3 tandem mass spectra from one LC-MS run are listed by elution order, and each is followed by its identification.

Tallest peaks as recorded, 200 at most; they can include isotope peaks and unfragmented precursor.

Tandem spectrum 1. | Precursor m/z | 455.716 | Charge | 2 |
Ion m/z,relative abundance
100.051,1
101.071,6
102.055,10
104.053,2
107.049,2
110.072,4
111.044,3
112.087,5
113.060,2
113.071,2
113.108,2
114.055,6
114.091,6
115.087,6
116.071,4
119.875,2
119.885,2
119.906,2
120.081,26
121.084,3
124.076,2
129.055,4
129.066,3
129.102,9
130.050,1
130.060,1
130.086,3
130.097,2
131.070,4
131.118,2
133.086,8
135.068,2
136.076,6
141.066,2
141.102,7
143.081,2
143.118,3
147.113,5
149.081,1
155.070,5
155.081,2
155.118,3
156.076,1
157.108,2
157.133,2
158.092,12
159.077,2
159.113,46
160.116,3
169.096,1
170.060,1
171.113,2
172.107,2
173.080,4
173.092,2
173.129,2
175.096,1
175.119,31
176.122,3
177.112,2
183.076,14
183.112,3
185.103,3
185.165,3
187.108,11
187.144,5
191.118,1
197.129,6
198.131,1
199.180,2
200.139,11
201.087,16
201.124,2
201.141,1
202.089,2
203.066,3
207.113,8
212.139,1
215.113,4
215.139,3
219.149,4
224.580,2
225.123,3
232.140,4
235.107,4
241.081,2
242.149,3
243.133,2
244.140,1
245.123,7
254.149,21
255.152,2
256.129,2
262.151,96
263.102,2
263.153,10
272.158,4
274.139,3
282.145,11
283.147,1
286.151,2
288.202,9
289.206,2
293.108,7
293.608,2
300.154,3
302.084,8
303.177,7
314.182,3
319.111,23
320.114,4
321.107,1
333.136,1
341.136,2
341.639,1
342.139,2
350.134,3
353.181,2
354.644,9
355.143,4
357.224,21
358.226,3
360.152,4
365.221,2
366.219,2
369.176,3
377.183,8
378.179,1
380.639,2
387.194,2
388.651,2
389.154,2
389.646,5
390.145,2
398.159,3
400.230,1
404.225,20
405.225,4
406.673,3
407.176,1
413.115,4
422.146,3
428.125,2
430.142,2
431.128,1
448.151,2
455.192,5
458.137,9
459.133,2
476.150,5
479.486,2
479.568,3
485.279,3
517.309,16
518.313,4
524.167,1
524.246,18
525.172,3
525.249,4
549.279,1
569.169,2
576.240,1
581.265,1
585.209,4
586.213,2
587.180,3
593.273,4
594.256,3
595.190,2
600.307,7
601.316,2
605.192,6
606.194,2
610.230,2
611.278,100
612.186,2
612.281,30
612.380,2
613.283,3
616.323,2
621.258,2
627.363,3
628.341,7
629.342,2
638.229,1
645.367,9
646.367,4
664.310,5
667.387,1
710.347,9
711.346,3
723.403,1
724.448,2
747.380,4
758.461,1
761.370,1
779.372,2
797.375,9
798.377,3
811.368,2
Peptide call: EAVSM(ox)ETK (fairly confident, 90%)
Fragment matches: 611.278 (y5), 612.281 (y5 isotope), 524.246 (y4), 201.087 (b2), 183.076 (b2-H2O), 282.145 (b3-H2O), 102.055 (a1), 710.347 (y6), 129.102 (y1-H2O), 147.113 (y1), 272.158 (a3), 525.249 (y4 isotope), 593.273 (y5-H2O), 594.256 (y5-NH3), 130.086 (y1-NH3), 300.154 (b3), 711.346 (y6 isotope), 613.283 (y5 2nd isotope), 369.176 (b4-H2O), 173.092 (a2), 104.053 (immonium M), 387.194 (b4), 202.089 (b2 isotope), 283.147 (b3-H2O isotope)

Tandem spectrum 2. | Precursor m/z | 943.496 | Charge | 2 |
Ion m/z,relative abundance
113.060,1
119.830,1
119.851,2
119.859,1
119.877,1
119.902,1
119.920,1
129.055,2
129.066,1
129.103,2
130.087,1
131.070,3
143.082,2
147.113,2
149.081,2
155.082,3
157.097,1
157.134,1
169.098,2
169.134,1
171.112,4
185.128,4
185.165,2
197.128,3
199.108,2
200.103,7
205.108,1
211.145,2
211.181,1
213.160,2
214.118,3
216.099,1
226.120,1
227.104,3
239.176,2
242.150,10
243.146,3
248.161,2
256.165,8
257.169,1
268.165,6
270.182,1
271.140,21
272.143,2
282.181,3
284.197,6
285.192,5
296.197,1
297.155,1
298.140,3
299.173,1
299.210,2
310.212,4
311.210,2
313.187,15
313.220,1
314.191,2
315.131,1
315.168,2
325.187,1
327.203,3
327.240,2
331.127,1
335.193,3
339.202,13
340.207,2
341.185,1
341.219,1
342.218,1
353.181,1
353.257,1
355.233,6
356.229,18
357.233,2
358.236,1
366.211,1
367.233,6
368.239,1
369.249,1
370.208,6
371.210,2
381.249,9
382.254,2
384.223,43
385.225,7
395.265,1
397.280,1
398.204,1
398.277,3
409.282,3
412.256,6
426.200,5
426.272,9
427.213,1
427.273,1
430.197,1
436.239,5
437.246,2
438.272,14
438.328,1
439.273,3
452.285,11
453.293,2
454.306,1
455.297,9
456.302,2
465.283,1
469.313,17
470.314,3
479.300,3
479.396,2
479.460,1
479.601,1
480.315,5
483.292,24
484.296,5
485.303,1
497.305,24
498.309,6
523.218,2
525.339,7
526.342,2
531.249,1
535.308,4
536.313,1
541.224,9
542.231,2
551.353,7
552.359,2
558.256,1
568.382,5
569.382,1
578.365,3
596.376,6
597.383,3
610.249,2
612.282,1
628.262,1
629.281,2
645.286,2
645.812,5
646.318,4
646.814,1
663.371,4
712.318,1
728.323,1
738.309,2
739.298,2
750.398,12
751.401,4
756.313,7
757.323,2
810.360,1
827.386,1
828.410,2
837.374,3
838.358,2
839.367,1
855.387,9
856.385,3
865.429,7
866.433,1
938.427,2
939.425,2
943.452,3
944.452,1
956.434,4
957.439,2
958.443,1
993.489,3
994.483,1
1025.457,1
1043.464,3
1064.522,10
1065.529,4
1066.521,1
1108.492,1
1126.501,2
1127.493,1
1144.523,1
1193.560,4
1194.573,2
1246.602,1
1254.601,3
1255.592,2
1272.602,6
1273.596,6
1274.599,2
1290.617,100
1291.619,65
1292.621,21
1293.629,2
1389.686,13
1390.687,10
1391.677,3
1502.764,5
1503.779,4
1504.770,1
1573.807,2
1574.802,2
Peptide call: LGAAALVPEAQDSQVTSTK (confident, 99%)
Fragment matches: 1290.617 (y12), 1291.619 (y12 isotope), 384.223 (b5), 497.305 (b6), 271.140 (int. GAAA), 1292.621 (y12 2nd isotope), 356.229 (a5), 469.313 (a6), 313.187 (b4), 1389.686 (y13), 750.398 (y7), 242.150 (b3), 1390.687 (y13 isotope), 1064.522 (y10), 541.224 (int. PEAQD), 381.249 (int. ALVP), 256.165 (int. AAL), 385.225 (b5 isotope), 200.103 (int. AQ), 865.429 (y8), 1272.602 (y12-H2O), 498.309 (b6 isotope), 284.197 (int. ALV), 1273.596 (y12-H2O isotope), 355.233 (int. AALV), 596.376 (b7), 645.812 (y12++), 426.200 (int. PEAQ), 285.192 (a4), 568.382 (a7), 1502.764 (y14), 436.239 (y4), 1065.529 (y10 isotope), 535.308 (y5), 751.401 (y7 isotope), 171.112 (b2), 1503.779 (y14 isotope), 185.128 (int. AL), 310.212 (int. LVP), 646.318 (y12++ isotope), 663.371 (y6), 1193.560 (y11), 470.314 (a6 isotope), 214.118 (int. AAA), 993.489 (y9), 335.193 (y3), 327.203 (int. AAAL), 197.128 (int. VP), 298.140 (int. PEA), 227.104 (int. PE), 578.365 (b7-H2O), 597.383 (b7 isotope), 479.300 (b6-H2O), 213.160 (int. LV), 129.103 (y1-H2O), 1293.629 (y12 3rd isotope), 272.143 (int. GAAA isotope), 248.161 (y2), 1573.807 (y15), 314.191 (b4 isotope), 357.233 (a5 isotope), 1274.599 (y12-H2O 2nd isotope), 542.231 (int. PEAQD isotope), 147.113 (y1), 185.165 (int. LV-CO), 382.254 (int. ALVP isotope), 143.082 (int. AA), 1194.573 (y11 isotope), 315.168 (int. SQV), 1574.802 (y15 isotope), 199.108 (int. PE-CO), 437.246 (y4 isotope), 130.087 (y1-NH3), 157.134 (int. AL-CO), 866.433 (y8 isotope), 297.155 (int. SQV-H2O), 646.814 (y12++ 2nd isotope), 1504.770 (y14 2nd isotope), 569.382 (a7 isotope), 129.066 (int. GA), 216.099 (int. SQ), 169.134 (int. VP-CO), 331.127 (int. QDS), 536.313 (y5 isotope), 366.211 (b5-H2O), 257.169 (int. AAL isotope), 358.236 (a5 2nd isotope), 315.131 (int. AQD)

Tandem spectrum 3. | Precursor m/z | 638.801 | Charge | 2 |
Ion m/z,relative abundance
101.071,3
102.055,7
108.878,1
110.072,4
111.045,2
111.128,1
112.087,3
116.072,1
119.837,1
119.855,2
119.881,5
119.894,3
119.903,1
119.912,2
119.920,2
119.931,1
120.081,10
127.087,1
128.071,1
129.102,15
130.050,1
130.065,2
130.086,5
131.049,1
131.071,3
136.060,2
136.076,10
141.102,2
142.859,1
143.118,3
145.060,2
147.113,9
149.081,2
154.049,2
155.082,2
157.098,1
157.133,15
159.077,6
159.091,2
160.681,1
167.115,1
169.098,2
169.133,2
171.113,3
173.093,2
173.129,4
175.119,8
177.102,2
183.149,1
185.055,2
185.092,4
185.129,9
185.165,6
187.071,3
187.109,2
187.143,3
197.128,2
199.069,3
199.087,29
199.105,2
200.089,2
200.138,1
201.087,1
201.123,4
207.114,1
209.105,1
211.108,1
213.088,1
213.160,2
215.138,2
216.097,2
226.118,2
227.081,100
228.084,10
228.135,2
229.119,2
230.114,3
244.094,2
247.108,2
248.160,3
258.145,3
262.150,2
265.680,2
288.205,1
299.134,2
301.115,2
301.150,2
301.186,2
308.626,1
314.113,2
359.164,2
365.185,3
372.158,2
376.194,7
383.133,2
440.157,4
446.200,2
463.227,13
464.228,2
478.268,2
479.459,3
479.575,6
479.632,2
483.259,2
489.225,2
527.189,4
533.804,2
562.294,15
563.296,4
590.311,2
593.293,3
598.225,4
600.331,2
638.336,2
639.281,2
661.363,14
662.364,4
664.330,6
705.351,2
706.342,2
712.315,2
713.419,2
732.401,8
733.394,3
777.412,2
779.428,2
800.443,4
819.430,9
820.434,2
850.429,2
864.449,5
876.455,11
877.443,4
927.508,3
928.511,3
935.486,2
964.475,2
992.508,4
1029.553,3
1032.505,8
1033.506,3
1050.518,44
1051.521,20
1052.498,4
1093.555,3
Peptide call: EGGGKPNSSSNSR (fairly confident, 90%)
Fragment matches: 463.227 (y4), 175.119 (y1), 102.055 (a1), 376.194 (y3), 159.077 (a2), 187.071 (b2), 112.087 (immonium R-NH3), 446.200 (y4-NH3), 359.164 (y3-NH3), 244.094 (b3), 216.097 (a3), 464.228 (y4 isotope), 262.150 (y2), 301.115 (b4)
Probably mixed in: AITGASLADIM(ox)AK/2 at m/z 639.34, with 147.113 (y1), 185.129 (b2), 365.185 (y3), 478.268 (y4), 593.293 (y5), 664.330 (y6), 864.449 (y8), 935.486 (y9), 992.508 (y10), 1093.555 (y11)

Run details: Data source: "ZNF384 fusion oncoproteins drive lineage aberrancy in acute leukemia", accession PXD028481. Species of origin: Homo sapiens. Conditions of this sample: extract: RIME chromatin immunoprecipitation. The proteins had been digested by trypsin. Spectra were acquired by HCD fragmentation; the instrument was Q Exactive.